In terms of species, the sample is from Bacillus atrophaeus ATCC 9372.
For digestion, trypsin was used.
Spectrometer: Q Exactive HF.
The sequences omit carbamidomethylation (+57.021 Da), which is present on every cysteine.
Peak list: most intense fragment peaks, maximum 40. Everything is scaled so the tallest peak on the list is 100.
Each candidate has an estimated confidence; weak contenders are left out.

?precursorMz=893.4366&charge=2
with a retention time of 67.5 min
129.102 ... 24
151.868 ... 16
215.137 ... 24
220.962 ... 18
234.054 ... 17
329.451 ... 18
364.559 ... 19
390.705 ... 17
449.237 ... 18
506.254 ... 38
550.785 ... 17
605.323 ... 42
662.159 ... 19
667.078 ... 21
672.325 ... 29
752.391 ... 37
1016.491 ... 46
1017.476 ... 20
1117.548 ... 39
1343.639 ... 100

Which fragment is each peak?
y4	449.237
y5 +G	506.254
y6 +V	605.323
y7 +F	752.391
y9 +TY	1016.491
y10 +T	1117.548
y12 +PE	1343.639
y12^2	672.325
b2 +IT	215.137
y1-18	129.102

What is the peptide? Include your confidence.
ITNNPETTYFVGSSQK, almost certain

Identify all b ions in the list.
b2.

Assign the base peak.
Ion y12 is the peak at m/z 1343.639: the last 12 residues (PETTYFVGSSQK), charge 1+.

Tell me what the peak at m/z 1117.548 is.
The identity of the m/z 1117.548 peak is y10: the last 10 residues (TTYFVGSSQK), charge 1+.

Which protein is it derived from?
Penicillin-binding endopeptidase X (BATR1942_06275, A0ABM5LWJ6), residues 127 to 142.